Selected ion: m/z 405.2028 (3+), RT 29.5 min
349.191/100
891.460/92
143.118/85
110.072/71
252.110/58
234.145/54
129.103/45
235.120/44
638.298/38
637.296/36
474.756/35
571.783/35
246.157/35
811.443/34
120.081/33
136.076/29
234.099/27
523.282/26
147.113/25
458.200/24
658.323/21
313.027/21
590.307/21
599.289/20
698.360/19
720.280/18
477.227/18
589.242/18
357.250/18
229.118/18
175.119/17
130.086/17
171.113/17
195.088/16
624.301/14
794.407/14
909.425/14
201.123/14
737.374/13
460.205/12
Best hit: AGGHPGLFQDSK (prob. 99%)
Bonds covered: 8 of 11
From protein: Aryl hydrocarbon receptor (AHR, P35869)
Residues: 524-535
Species: Homo sapiens
Measured neutral mass: 1212.587 Da
Fragment ions: 891.46 y8; 110.07 Imm-H; 252.11 int. GGH; 234.15 y2; 129.10 y1-H2O; 571.78 y11²⁺; 120.08 Imm-F; 147.11 y1; 658.32 int. PGLFQD; 590.31 b7; 477.23 b6; 130.09 y1-NH3; 624.30 y5; 794.41 y7; 737.37 b8; 460.21 y4-NH3

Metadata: Organism: Homo sapiens. Fragmentation | HCD.